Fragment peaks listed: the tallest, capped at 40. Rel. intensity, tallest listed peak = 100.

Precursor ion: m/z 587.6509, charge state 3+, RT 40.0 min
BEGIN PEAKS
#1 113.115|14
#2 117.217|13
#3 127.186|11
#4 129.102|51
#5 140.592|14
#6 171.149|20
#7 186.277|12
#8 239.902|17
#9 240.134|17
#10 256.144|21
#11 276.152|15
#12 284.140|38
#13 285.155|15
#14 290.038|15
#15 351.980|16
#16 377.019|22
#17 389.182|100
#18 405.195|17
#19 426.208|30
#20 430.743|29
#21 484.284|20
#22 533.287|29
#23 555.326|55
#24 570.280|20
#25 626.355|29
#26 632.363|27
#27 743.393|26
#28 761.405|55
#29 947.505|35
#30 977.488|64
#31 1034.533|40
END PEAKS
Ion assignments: 276.152 y2+ +EK, 405.195 y3+ +E, 533.287 y4+ +K, 632.363 y5+ +V, 761.405 y6+ +E, 430.743 y7++ +V, 947.505 y8+ +S, 1034.533 y9+ +S, 484.284 b6+, 555.326 b7+ +A, 626.355 b8+ +A, 743.393 b16++, 129.102 y1-H2O+, 285.155 internal AAAA
Rank 1: KAAAAAAATSSVEVKEEK (confidence 0.99)
Calculated mass: 1759.9316 Da
Precursor error: -0.4 ppm
Share of listed intensity explained: 50%
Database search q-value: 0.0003

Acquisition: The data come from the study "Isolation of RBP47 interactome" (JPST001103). Taxonomy: Arabidopsis thaliana. The sample: material: leaf; extract: anti-GFP immunoprecipitate, on-bead tryptic digest. The proteins underwent trypsin digestion. MS used: LTQ Orbitrap.